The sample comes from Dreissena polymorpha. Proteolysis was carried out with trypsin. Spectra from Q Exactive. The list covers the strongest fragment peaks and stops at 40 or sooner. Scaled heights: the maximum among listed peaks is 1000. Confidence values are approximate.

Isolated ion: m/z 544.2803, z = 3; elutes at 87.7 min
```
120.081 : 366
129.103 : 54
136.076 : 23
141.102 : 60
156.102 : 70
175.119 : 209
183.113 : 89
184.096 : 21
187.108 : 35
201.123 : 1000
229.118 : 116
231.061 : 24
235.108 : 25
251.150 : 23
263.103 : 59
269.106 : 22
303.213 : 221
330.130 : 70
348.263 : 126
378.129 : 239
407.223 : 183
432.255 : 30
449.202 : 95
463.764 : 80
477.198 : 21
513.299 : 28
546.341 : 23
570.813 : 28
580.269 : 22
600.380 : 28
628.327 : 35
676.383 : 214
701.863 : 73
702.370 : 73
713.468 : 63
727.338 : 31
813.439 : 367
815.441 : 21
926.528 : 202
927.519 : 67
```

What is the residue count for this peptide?
Its length is 13 residues.

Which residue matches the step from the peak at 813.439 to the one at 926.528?
A residue mass of 113.084, that of leucine or isoleucine (L/I), matches the observed gap of 113.089.

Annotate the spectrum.
175.119 (y1) | 303.213 (y2) | 432.255 (y3) | 676.383 (y5) | 813.439 (y6) | 407.223 (y6²⁺) | 926.528 (y7) | 463.764 (y7²⁺) | 513.299 (y8²⁺) | 570.813 (y9²⁺) | 628.327 (y10²⁺) | 701.863 (y11²⁺) | 229.118 (b2) | 201.123 (a2) | 231.061 (int(DD)) | 235.108 (int(FD-CO)) | 251.150 (int(IH)) | 263.103 (int(FD)) | 269.106 (int(HM)) | 330.130 (int(DDV)) | 378.129 (int(FDD)) | 477.198 (int(FDDV)) | 120.081 (immonium F) | 702.370 (y11²⁺ isotope)

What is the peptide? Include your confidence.
DLFDDVIHMLEKR (confidence 0.99)

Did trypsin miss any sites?
Total missed: 1 (after K12).

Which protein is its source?
Pre-mRNA-processing factor 40 homolog B (DPMN_063270, A0A9D4CBB7), residues 313 to 325.